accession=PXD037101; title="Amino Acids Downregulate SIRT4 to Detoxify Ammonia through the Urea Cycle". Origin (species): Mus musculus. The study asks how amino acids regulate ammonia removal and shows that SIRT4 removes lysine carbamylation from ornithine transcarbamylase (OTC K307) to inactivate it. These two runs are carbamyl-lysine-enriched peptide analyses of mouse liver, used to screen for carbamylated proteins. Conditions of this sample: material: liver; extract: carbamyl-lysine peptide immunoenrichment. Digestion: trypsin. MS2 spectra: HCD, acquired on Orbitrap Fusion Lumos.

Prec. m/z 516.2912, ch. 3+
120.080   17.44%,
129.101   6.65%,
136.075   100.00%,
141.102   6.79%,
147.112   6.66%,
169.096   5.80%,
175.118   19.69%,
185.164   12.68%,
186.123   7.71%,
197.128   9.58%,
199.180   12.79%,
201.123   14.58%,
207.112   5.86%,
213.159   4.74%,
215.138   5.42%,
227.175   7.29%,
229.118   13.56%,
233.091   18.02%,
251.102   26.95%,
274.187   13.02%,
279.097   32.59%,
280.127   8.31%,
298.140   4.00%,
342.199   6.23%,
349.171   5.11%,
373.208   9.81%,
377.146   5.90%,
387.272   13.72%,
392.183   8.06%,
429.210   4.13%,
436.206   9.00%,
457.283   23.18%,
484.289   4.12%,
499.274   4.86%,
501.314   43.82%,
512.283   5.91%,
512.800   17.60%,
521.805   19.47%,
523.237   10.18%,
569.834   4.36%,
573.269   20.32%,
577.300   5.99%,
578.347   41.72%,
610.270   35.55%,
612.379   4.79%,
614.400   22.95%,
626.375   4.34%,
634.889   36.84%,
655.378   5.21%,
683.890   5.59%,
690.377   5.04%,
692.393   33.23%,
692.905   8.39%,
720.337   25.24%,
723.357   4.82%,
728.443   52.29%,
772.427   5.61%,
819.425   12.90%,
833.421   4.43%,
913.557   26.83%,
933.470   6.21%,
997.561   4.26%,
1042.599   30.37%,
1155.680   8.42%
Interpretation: YDLLEK(cam)NINIVR [90%]
Calculated mass: 1545.8515 Da | Precursor error: +0.2 ppm | Share of listed intensity explained: 70% | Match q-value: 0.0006 | From protein: Aconitate hydratase, mitochondrial (Aco2, Q99KI0) | Position in protein: 45-56 | Species: Mus musculus | Neutral mass: 1545.852 Da
Annotated peaks: y1 at 175.118 | y2 at 274.187 | y3 at 387.272 | y4 at 501.314 | y5 at 614.400 | y6 at 728.443 | y7 at 913.557 | y7(2+) at 457.283 | y8 at 1042.599 | y8(2+) at 521.805 | y9 at 1155.680 | y9(2+) at 578.347 | y10(2+) at 634.889 | y11(2+) at 692.393 | b2 at 279.097 | b3 at 392.183 | b6 at 819.425 | b7 at 933.470 | y4-NH3 at 484.289 | y8-H2O(2+) at 512.800 | y9-NH3(2+) at 569.834 | y10-NH3(2+) at 626.375 | y11-NH3(2+) at 683.890 | a2 at 251.102 | int. IV-CO at 185.164 | int. LL-CO at 199.180 | int. DL-CO at 201.123 | int. IV at 213.159 | int. LL at 227.175 | int. DL at 229.118 | int. EK(cam)N at 429.210 | immonium Y at 136.075